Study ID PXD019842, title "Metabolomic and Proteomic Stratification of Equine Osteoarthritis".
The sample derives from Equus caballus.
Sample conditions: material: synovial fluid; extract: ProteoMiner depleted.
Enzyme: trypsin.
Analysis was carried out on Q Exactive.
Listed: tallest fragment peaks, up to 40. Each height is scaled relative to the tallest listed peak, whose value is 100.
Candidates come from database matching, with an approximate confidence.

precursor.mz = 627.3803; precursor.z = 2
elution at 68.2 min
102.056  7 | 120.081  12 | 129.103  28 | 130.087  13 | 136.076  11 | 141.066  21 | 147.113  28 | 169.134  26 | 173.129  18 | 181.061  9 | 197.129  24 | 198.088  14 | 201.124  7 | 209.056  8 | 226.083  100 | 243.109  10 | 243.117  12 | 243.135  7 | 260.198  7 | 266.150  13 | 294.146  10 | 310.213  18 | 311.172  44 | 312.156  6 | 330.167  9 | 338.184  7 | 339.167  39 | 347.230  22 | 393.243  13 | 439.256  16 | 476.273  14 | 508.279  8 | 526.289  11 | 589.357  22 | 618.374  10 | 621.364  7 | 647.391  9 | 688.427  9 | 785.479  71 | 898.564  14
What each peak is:
147.113	y1 +K
260.198	y2 +L
347.230	y3 +S
476.273	y4 +E
589.357	y5 +L
688.427	y6 +V
785.479	y7 +P
393.243	y7^2+
898.564	y8 +L
243.109	b2 +[Carbamidomethyl]-QG
129.103	y1-18
130.087	y1-17
226.083	b2-17
338.184	b3-18
339.167	b3-17
647.391	b6-18
618.374	precursor-18^2+
169.134	int(PV-28)
173.129	int(SL-28)
197.129	int(PV)
201.124	int(SL)
243.135	int(LE)
310.213	int(LPV)
312.156	int(LES-18)
330.167	int(LES)
439.256	int(PVLE)
526.289	int(PVLES)
102.056	Imm-E
Candidates:
1. [Carbamidomethyl]-QGLLPVLESLK [40%]